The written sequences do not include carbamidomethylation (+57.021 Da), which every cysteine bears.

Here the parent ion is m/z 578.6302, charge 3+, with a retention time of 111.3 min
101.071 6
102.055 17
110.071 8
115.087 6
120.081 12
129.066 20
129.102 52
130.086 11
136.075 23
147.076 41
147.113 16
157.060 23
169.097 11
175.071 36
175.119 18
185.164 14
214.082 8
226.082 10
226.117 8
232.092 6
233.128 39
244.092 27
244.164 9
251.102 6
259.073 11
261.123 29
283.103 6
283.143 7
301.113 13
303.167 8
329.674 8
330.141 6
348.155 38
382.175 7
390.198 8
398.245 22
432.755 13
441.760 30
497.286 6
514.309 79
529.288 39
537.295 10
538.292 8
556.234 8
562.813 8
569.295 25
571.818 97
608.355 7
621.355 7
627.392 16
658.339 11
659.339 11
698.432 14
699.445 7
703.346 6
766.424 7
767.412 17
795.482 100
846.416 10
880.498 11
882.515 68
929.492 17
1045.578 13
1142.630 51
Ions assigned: 175.119 -> y1 +R | 514.309 -> y4 +PNK | 627.392 -> y5 +I | 698.432 -> y6 +A | 795.482 -> y7 +P | 398.245 -> y7++ | 882.515 -> y8 +S | 441.760 -> y8++ | 1045.578 -> y9 +Y | 1142.630 -> y10 +P | 571.818 -> y10++ | 621.355 -> y11++ +V | 175.071 -> b2 +SS | 497.286 -> y4-NH3 | 432.755 -> y8-H2O++ | 562.813 -> y10-H2O++ | 157.060 -> b2-H2O | 244.092 -> b3-H2O | 147.076 -> a2 | 169.097 -> int. PA | 214.082 -> int. SSG-H2O | 232.092 -> int. SSG | 233.128 -> int. PY-CO | 251.102 -> int. YS | 261.123 -> int. PY | 330.141 -> int. PYS-H2O | 348.155 -> int. PYS | 136.075 -> imm(Y)
Likeliest peptide: SSSSSGVPYSPAIPNKR, almost certain, 99%
Mods: none
Chemical formula: C74H120N22O26
Monoisotopic mass: 1732.8744 Da
Bond coverage: 10 of 16
Source protein: Exocyst complex component 7 (EXOC7, Q9UPT5)

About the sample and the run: The sample was sourced from Homo sapiens. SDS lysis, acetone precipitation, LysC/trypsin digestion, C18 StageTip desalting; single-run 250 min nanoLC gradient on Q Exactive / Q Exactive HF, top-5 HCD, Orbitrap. Digestion was done with trypsin. The experiment used HCD for fragmentation.